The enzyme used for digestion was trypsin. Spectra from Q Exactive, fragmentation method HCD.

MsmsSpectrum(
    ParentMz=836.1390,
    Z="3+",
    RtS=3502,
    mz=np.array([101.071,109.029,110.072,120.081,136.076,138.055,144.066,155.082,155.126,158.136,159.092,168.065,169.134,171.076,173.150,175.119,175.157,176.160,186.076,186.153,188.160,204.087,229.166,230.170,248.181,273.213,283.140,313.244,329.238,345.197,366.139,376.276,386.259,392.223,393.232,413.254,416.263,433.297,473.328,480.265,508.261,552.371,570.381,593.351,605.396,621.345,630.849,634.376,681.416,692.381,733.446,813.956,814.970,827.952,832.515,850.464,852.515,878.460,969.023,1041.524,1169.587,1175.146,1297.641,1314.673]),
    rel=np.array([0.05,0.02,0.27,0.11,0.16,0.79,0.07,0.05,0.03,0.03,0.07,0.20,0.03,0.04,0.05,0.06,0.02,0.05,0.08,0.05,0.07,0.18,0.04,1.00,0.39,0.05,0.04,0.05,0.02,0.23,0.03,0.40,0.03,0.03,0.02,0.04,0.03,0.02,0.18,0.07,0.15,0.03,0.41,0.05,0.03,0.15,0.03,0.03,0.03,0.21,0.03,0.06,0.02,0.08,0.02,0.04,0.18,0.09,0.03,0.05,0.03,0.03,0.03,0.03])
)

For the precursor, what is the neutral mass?
In daltons, 2505.395, from (m/z − 1.00728) × 3.

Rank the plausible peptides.
  (+229.16)-N(+0.98)YLAWYQQK(+229.16)PGQPPK(+229.16) | secure

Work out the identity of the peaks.
101.07 [immonium Q] | 136.08 [immonium Y] | 159.09 [immonium W] | 230.17 [tag ion] | 283.14 [PGQ internal] | 345.20 [b1] | 376.28 [y1] | 473.33 [y2] | 480.27 [a2] | 508.26 [b2] | 552.37 [y3-H2O] | 570.38 [y3] | 593.35 [a3] | 621.35 [b3] | 681.42 [y4-NH3] | 692.38 [b4] | 733.45 [y9++] | 827.95 [b9++] | 850.46 [a5] | 852.52 [y6] | 878.46 [b5] | 969.02 [b12++] | 1041.52 [b6] | 1169.59 [b7] | 1297.64 [b8]